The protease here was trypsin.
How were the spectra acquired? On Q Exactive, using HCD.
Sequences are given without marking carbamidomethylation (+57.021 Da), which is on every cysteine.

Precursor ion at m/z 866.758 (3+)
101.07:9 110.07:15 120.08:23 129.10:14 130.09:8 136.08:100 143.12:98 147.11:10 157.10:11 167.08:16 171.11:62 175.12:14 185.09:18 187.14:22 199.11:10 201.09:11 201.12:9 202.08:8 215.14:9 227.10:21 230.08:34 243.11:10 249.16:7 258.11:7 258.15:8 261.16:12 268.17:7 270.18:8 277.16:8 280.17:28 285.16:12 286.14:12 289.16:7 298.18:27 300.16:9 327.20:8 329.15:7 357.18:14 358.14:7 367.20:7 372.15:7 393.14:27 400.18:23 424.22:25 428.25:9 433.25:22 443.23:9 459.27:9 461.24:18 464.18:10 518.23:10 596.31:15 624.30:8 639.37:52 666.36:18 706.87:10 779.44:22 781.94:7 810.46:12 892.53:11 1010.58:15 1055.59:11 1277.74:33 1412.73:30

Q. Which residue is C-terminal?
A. K (lysine).

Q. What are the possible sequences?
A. AVNDYPSLYYPEMYILK(+114.04)GGYK
Reliability: high, 99%

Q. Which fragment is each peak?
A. 147.11 (y1) | 367.20 (y3) | 424.22 (y4) | 666.36 (y5) | 779.44 (y6) | 892.53 (y7) | 1055.59 (y8) | 1412.73 (y11) | 706.87 (y11++) | 171.11 (b2) | 285.16 (b3) | 400.18 (b4) | 129.10 (y1-H2O) | 130.09 (y1-NH3) | 143.12 (a2) | 280.17 (int(PSL-H2O)) | 298.18 (int(PSL)) | 329.15 (int(VND)) | 358.14 (int(PEM)) | 393.14 (int(NDY)) | 461.24 (int(YPSL)) | 624.30 (int(PSLYY)) | 136.08 (Imm-Y)

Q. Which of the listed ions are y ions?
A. y1, y3, y4, y5, y6, y7, y8 and y11.

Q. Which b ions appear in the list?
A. b2, b3 and b4.